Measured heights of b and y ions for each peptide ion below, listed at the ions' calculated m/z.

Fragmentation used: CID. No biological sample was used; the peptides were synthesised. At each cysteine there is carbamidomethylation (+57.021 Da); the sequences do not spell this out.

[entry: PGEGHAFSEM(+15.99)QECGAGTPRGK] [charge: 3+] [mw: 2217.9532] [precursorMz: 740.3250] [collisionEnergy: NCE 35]
# Product m/z	rel_int	Annotation
1316.521	0.03	b12+
1187.479	0.02	b11+
1160.548	0.02	y11+
1061.458	0.09	y20++
1059.420	0.05	b10+
1036.931	0.03	b20++
1032.489	0.06	y10+
1008.420	0.02	b19++
968.425	0.11	y18++
939.915	0.02	y17++
930.370	0.03	b18++
912.385	0.04	b9+
903.447	0.12	y9+
881.843	0.05	b17++
871.385	0.16	y16++
835.867	0.10	y15++
831.320	0.03	b16++
802.809	0.02	b15++
783.342	0.03	b8+
767.290	0.04	b14++
762.333	0.10	y14++
718.816	1.00	y13++
696.310	0.19	b7+
686.394	0.14	y7+
658.764	0.05	b12++
654.295	0.12	y12++
615.357	0.20	y6+
594.243	0.09	b11++
580.777	0.04	y11++
558.336	0.05	y5+
549.242	0.07	b6+
530.214	0.05	b10++
516.748	0.03	y10++
478.204	0.05	b5+
457.288	0.11	y4+
456.696	0.04	b9++
452.227	0.05	y9++
392.175	0.02	b8++
372.212	0.02	y8++
341.146	0.03	b4+
284.124	0.02	b3+

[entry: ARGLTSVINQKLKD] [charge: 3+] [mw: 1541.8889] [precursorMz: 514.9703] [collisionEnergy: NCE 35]
# Product m/z	rel_int	Annotation
858.504	0.18	y7+
798.483	0.27	b8+
745.420	0.55	y6+
736.433	0.18	y13++
705.433	0.64	b13++
685.399	1.00	b7+
658.383	0.82	y12++
641.385	0.36	b12++
631.377	0.09	y5+
586.331	0.27	b6+
584.844	0.18	b11++
503.319	0.36	y4+
499.299	0.18	b5+
429.756	0.27	y7++
373.214	0.09	y6++

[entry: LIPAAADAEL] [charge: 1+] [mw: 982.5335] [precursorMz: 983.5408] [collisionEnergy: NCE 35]
# Product m/z	rel_int	Annotation
870.457	0.02	y9+
852.446	0.61	b9+
757.373	1.00	y8+
723.404	0.19	b8+
652.366	0.04	b7+
589.283	0.03	y6+
537.340	0.05	b6+
466.302	0.03	b5+

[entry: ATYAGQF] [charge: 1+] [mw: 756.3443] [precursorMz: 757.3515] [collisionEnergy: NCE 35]
# Product m/z	rel_int	Annotation
686.314	0.02	y6+
592.273	1.00	b6+
585.267	0.36	y5+
464.214	0.10	b5+
422.203	0.14	y4+
407.193	0.22	b4+
351.166	0.07	y3+
336.155	0.06	b3+
294.145	0.09	y2+

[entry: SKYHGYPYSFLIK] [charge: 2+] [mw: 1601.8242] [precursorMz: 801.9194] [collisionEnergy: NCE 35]
# Product m/z	rel_int	Annotation
1456.726	0.18	b12+
1387.704	0.11	y11+
1343.642	0.24	b11+
1230.558	0.10	b10+
1224.641	0.45	y10+
1087.582	1.00	y9+
1083.489	0.06	b9+
1030.561	0.25	y8+
996.457	0.09	b8+
867.497	0.80	y7+
833.394	0.02	b7+
770.445	0.21	y6+
758.403	0.10	y12++
736.341	0.53	b6+
728.867	0.52	b12++
694.356	0.67	y11++
672.325	0.55	b11++
615.783	0.12	b10++
612.824	0.59	y10++
607.381	0.10	y5+
573.278	0.12	b5+
544.295	0.02	y9++
542.248	0.03	b9++
520.349	0.05	y4+
516.257	0.32	b4+
498.732	0.08	b8++
417.201	0.01	b7++
379.198	0.11	b3+
373.281	0.05	y3+
260.197	0.04	y2+

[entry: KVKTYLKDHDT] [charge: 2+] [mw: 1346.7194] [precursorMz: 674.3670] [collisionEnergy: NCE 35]
# Product m/z	rel_int	Annotation
1219.632	0.03	y10+
1120.563	0.10	y9+
1113.641	0.01	b9+
992.468	0.21	y8+
976.583	0.16	b8+
891.421	0.12	y7+
861.556	0.09	b7+
733.461	0.06	b6+
728.357	0.08	y6+
620.377	0.06	b5+
615.273	1.00	y5+
610.320	0.19	y10++
560.785	0.13	y9++
557.324	0.18	b9++
496.738	0.02	y8++
487.178	0.05	y4+
457.313	0.01	b4+
372.151	0.09	y3+
356.266	0.02	b3+
228.171	0.02	b2+

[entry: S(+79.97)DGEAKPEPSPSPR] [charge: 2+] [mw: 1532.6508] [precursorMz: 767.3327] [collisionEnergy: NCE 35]
# Product m/z	rel_int	Annotation
1262.494	0.01	b12+
1078.409	0.01	b10+
1065.569	0.06	y10+
994.532	0.07	y9+
894.324	0.08	b8+
866.437	1.00	y8+
683.833	0.26	y13++
668.229	0.02	b6+
640.341	0.43	y6+
626.320	0.86	y12++
597.809	0.04	y11++
543.289	0.01	y5+
540.134	0.03	b5+
533.288	0.22	y10++
497.769	0.08	y9++
469.097	0.02	b4+
456.257	0.07	y4+
433.722	0.02	y8++
272.172	0.02	y2+